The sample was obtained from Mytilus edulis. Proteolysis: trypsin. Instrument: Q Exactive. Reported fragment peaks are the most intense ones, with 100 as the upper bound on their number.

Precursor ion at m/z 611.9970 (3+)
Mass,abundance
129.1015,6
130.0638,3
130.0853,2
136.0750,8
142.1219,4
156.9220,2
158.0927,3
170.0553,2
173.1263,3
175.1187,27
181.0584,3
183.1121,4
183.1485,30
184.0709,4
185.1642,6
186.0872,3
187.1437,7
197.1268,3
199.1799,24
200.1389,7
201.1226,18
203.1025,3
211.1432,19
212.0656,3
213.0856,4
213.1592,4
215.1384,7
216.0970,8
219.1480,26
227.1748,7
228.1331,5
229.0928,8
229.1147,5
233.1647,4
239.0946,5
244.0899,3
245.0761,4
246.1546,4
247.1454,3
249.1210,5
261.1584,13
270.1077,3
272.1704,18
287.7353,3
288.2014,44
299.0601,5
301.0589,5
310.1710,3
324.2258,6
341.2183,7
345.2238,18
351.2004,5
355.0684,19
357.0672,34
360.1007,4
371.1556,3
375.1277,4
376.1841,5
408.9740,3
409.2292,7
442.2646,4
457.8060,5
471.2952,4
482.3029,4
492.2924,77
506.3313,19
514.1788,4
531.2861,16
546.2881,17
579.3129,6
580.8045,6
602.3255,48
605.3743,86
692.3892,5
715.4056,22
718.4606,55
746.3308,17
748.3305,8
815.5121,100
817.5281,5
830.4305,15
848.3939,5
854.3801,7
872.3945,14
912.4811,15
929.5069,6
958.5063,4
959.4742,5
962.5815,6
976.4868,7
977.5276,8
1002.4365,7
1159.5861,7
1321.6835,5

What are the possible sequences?
LLNTADEDFPLLFVAR [very strong]

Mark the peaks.
- y1-NH3+, 158.0927
- y1+, 175.1187
- a2+, 199.1799
- b2+, 227.1748
- y2+, 246.1546
- internal PLL, 324.2258
- b3+, 341.2183
- y3+, 345.2238
- internal DED, 360.1007
- b4+, 442.2646
- internal FPLL, 471.2952
- y4+, 492.2924
- y5+, 605.3743
- y6+, 718.4606
- y7+, 815.5121
- b8-H2O+, 854.3801
- b8+, 872.3945
- y8+, 962.5815
- b9-NH3+, 1002.4365
- y11+, 1321.6835
Likely co-fragmented peptide: NNYQDIINM[Oxidation]IAQDIR [z=3] - b2+ 229.0928, y2+ 288.2014, y4+ 531.2861, y5+ 602.3255, y6+ 715.4056, y8+ 976.4868